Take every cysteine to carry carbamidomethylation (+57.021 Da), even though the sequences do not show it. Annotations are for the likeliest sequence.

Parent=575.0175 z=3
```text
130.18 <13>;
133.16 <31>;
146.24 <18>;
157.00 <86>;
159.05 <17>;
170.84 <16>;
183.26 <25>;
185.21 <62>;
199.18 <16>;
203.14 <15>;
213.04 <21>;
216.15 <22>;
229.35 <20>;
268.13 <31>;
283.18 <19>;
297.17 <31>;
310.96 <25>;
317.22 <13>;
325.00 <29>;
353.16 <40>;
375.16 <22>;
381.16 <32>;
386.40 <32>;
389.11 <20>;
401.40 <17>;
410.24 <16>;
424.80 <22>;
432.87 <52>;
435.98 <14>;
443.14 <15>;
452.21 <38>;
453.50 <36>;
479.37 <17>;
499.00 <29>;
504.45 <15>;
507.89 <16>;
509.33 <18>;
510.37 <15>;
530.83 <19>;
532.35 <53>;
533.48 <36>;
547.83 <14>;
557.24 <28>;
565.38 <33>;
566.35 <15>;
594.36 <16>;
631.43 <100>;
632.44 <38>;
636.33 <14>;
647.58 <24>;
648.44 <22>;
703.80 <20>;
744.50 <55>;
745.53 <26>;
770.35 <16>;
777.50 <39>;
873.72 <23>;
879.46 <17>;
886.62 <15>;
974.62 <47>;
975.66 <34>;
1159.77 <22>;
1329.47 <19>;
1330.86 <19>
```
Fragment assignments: 317.22 [y3 +AVK]; 216.15 [y4++ +N]; 532.35 [y5 +T]; 631.43 [y6 +V]; 744.50 [y7 +L]; 974.62 [y9 +TE]; 770.35 [y15++]; 185.21 [b2 +AI]; 452.21 [b5 +PLG]; 565.38 [b6 +L]; 375.16 [b8++ +AL]; 130.18 [y1-NH3]; 636.33 [y12++ or b7]; 566.35 [b6 13C]; 632.44 [y6 13C]; 745.53 [y7 13C]; 975.66 [y9 13C]
What it could be:
#1 AIPLGLALTELVTNAVK | almost certain
PTMs: none; Molecular formula: C79H139N19O23; Calculated mass: 1722.0291 Da; Error: +0.9 ppm; Cleavages seen: 9 of 16; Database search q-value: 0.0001; Measured neutral mass: 1722.031 Da

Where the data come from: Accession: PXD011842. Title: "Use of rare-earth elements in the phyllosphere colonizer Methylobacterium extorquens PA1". Sample species: Methylorubrum extorquens PA1. The digest was prepared with trypsin. Acquisition: HCD on Orbitrap Fusion. Fragment masses are of low resolution, good to about 0.5 m/z.